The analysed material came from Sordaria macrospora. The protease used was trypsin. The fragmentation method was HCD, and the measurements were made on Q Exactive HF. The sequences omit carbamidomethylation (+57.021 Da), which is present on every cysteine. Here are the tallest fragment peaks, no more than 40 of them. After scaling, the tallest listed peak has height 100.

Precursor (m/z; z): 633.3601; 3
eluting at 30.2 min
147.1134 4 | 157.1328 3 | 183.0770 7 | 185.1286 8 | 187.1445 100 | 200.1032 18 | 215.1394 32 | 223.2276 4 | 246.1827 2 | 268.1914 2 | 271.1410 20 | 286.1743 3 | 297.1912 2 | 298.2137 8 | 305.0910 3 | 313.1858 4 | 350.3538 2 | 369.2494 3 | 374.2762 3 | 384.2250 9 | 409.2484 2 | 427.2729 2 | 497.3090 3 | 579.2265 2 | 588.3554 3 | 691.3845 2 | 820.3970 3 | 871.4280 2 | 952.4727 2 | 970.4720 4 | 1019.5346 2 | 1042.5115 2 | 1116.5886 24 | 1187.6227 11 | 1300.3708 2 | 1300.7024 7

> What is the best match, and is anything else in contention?
TLAQALLAPAKDESDKVK (0.99)

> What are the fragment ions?
- a(2)+, 187.1445
- b(2)+, 215.1394
- y(10)+, 1116.5886
- AQA internal, 271.1410
- AQ internal, 200.1032
- y(11)+, 1187.6227
- LAQA internal, 384.2250
- LA internal, 185.1286
- ALL internal, 298.2137
- y(12)+, 1300.7024
- y(1)+, 147.1134
- LAQ internal, 313.1858
- LA-CO internal, 157.1328
- y(3)+, 374.2762
- ALLA internal, 369.2494
- y(7)+, 820.3970
- b(3)+, 286.1743
- y(2)+, 246.1827
- y(9)+, 1019.5346
- PAK internal, 297.1912